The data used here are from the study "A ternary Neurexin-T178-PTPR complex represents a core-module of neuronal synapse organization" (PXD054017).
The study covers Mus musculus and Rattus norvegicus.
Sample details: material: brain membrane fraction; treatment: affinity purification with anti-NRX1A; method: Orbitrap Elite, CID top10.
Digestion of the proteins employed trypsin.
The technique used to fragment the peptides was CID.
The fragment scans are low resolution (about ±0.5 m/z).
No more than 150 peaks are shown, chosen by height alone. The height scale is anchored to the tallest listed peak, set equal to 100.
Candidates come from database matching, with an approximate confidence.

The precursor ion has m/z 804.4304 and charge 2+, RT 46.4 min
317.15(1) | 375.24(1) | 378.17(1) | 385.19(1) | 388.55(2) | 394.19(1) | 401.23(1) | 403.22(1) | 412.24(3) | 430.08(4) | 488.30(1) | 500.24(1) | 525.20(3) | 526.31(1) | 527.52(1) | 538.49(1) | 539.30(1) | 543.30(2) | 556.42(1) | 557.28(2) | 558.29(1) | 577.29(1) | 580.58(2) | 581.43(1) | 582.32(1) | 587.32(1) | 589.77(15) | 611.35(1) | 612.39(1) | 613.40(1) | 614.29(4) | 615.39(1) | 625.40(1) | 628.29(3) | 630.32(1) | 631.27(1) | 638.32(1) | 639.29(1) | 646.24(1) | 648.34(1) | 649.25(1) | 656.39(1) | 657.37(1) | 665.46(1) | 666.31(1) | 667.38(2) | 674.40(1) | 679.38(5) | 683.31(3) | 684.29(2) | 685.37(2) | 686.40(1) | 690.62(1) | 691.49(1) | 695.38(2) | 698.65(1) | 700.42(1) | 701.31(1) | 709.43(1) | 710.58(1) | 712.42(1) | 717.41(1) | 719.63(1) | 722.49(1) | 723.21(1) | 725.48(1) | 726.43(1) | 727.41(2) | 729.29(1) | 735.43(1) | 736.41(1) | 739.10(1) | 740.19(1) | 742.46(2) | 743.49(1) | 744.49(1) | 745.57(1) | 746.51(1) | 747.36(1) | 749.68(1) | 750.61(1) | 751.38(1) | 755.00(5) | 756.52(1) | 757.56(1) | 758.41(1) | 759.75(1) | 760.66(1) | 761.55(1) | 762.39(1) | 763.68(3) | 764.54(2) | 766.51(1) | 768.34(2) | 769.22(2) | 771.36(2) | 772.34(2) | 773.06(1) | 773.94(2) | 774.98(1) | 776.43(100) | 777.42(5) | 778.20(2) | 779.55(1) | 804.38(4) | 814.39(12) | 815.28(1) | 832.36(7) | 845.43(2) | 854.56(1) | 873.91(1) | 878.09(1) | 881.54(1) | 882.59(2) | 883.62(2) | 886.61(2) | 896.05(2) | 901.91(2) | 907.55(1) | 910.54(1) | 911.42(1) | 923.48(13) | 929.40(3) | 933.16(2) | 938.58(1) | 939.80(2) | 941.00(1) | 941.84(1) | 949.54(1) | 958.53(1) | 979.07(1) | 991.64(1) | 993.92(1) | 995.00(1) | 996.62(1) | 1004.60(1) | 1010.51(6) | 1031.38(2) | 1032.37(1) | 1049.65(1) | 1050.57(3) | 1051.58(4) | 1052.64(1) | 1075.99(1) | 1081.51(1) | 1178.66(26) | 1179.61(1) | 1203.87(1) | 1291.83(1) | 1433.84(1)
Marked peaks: [(679.38, "y7"), (776.43, "y8"), (923.48, "y9"), (1010.51, "y10"), (1178.66, "y12"), (589.77, "y12++"), (430.08, "b5"), (832.36, "b9"), (929.40, "b10"), (412.24, "b5-H2O"), (814.39, "b9-H2O"), (777.42, "y8 13C"), (815.28, "b9-H2O 13C"), (1179.61, "y12 13C")]
Potential peptides:
1. ALSSAPASFPPPPAAAR (almost certain, 99%)
Mods: none | Molecular formula: C73H114N20O21 | Monoisotopic mass: 1606.8467 Da | Backbone bonds with an ion: 5 of 16 | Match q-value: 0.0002